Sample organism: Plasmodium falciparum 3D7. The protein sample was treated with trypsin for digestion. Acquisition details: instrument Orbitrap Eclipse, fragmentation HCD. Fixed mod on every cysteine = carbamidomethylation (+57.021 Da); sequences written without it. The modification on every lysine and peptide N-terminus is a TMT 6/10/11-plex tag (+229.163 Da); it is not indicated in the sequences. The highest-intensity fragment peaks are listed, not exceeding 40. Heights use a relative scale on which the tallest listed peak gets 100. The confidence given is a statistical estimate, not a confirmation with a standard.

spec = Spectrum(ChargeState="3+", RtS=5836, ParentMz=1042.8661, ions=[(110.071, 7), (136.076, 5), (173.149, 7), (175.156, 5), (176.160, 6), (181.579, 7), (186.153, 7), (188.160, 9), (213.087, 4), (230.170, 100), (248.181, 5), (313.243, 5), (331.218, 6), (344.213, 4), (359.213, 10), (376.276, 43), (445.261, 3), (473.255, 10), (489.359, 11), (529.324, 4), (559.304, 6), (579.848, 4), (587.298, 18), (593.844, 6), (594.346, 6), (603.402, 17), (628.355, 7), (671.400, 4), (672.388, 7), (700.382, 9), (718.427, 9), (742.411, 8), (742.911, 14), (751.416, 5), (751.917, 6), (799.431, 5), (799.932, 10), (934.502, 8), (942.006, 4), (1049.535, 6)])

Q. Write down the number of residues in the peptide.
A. 21 residues.

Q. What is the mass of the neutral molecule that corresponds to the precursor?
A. Subtract 1.00728 from the m/z and multiply the result by 3: 3125.576 Da.

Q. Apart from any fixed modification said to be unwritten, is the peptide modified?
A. Yes - phosphorylation on S7.

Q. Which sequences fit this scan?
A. ENNLKES[+79.9663]IDNLGNVDTDNNIK
Match confidence: 0.98

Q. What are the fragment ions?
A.
ion	m/z
tag ion	230.170
a1+	331.218
b1+	359.213
y1+	376.276
a2+	445.261
b2+	473.255
y2+	489.359
b5++	529.324
a3+	559.304
b3+	587.298
b6++	593.844
b6++ isotope	594.346
y3+	603.402
b7-H3PO4++	628.355
a4+	672.388
b4+	700.382
b9-H3PO4++	742.411
b10-H3PO4++	799.431